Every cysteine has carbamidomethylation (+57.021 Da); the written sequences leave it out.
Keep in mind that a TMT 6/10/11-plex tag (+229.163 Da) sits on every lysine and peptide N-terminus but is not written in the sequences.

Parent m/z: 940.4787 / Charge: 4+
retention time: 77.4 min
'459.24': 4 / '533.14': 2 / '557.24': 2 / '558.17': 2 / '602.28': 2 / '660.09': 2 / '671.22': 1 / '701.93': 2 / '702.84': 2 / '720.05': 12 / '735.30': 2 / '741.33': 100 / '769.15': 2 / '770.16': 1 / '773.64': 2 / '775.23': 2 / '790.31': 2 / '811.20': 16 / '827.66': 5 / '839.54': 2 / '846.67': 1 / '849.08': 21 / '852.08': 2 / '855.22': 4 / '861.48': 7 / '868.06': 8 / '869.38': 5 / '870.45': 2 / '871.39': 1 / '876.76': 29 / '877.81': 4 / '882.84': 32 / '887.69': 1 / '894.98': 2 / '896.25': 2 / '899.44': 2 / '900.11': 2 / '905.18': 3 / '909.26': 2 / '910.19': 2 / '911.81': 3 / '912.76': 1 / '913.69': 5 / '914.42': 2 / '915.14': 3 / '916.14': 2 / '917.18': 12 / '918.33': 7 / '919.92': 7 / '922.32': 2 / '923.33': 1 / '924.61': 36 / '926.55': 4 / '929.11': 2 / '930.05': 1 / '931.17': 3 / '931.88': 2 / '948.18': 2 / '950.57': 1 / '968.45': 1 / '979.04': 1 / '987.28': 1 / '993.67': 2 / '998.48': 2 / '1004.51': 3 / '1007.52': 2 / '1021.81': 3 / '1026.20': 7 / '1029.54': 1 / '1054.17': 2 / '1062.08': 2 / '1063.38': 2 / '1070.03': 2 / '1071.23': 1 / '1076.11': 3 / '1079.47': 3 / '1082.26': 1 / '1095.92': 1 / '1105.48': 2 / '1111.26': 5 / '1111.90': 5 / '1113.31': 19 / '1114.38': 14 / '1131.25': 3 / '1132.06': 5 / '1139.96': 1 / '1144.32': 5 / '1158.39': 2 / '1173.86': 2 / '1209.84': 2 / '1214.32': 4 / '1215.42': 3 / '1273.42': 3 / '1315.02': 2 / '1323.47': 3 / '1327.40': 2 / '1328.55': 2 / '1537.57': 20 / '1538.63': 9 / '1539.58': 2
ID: AAADLM(ox)AYCEAHAKEDPLLTPVPASENPFR, 99%
Mods: oxidation on M6; Molecular formula: C160[13C]8H262N40[15N]2O51S2; Theoretical neutral mass: 3757.8850 Da; Error: +0.2 ppm; Matched intensity: 55%; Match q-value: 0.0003; Protein match: Guanine nucleotide-binding protein G(I)/G(S)/G(O) subunit gamma-2 (Gng2, P63213); Protein positions: 33-62; Neutral mass: 3757.886 Da
Explained peaks: 533.14 is y4 | 557.24 is y10²⁺ | 558.17 is b4 | 741.33 is b16³⁺ | 811.20 is b13²⁺ or b18³⁺ | 849.08 is b19³⁺ | 876.76 is b20-H2O³⁺ | 882.84 is b20³⁺ | 917.18 is y8 | 918.33 is y8 13C | 1070.03 is y17²⁺ | 1111.26 is b16²⁺ | 1113.31 is y10 | 1114.38 is y10 13C | 1214.32 is y11 | 1215.42 is y11 13C | 1537.57 is y14 | 1538.63 is y14 13C

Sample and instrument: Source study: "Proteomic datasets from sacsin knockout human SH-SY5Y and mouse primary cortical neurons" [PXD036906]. The analysed material came from Mus musculus. Proteolytic enzyme: trypsin. The peptide ions were fragmented by CID. Fragment m/z values are accurate only to about 0.5.